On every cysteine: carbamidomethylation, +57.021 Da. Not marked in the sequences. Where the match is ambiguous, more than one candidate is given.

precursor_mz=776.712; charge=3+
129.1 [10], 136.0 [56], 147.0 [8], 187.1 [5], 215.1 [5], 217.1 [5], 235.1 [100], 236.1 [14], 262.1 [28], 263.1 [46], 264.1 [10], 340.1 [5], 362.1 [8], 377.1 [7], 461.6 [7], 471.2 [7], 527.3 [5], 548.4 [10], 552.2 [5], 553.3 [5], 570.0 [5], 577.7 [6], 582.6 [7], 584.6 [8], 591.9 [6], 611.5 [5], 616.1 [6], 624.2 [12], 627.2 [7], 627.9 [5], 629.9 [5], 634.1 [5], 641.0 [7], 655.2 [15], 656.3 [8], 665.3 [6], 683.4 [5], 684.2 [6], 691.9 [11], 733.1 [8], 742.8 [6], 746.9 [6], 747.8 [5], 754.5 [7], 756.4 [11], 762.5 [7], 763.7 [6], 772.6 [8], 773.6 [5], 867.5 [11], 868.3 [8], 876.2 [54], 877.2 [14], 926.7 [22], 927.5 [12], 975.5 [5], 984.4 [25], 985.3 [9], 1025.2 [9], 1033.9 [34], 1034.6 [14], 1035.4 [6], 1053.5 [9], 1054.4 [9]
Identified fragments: [(136.0, "immonium Y"), (235.1, "a2"), (262.1, "y2"), (263.1, "b2"), (362.1, "b3"), (377.1, "y3"), (527.3, "y9++"), (584.6, "y15+++"), (641.0, "y11++"), (655.2, "y5"), (656.3, "y5 isotope"), (867.5, "y7"), (868.3, "y7 isotope"), (876.2, "y15++"), (926.7, "y16++"), (984.4, "y17++"), (1033.9, "b18++ or y18++"), (1053.5, "y9")]
What it could be:
- YVVDTPQNMVKGELVYDDSR	secure
Formula: C101H158N26O35S
Calculated monoisotopic mass: 2327.1104 Da
Bond coverage: 10 of 19

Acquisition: The study covers Rhizobium sp. Leaf68 and Sphingomonas sp. Leaf257. Protease: trypsin. Instrument: Orbitrap Fusion; fragmentation: HCD. Expect fragment mass errors of up to 0.5 m/z.